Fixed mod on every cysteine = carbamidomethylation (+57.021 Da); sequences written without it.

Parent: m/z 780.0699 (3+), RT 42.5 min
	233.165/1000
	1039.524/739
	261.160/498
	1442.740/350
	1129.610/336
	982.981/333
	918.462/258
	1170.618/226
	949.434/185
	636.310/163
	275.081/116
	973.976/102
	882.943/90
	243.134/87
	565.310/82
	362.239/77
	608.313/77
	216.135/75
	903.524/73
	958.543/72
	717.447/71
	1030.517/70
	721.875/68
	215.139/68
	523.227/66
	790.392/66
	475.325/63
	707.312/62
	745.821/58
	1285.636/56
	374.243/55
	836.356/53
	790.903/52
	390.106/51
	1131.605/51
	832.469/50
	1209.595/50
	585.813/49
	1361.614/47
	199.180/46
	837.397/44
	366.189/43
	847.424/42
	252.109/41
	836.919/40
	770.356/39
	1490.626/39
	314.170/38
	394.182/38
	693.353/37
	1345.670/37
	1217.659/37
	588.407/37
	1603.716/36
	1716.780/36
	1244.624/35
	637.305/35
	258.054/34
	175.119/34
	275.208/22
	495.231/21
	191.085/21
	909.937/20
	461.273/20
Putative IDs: {"FIIEAANHPTDPEADEILSKK": "99%"}
Calculated mass: 2337.1852 Da | Bond coverage: 17 of 20
Peak identities: 215.14 int. IE-CO, 216.14 int. SK, 233.17 a2, 243.13 int. IE, 252.11 int. NH, 261.16 b2, 275.21 y2, 314.17 int. IEA, 362.24 y3, 374.24 b3, 394.18 int. AANH, 475.33 y4, 565.31 y10++, 588.41 y5, 693.35 y19+++, 717.45 y6, 721.88 y13++, 790.39 y14++, 832.47 y7, 847.42 y15++, 882.94 y16++, 903.52 y8, 909.94 y17-NH3++, 918.46 y17++, 973.98 y18-H2O++, 982.98 y18++, 1030.52 y19-H2O++, 1039.52 y19++, 1129.61 y10, 1209.60 b11, 1244.62 y11, 1345.67 y12, 1442.74 y13, 1603.72 b15-H2O

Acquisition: Protein digestion was performed with trypsin. What were the spectra measured on? Q Exactive HF.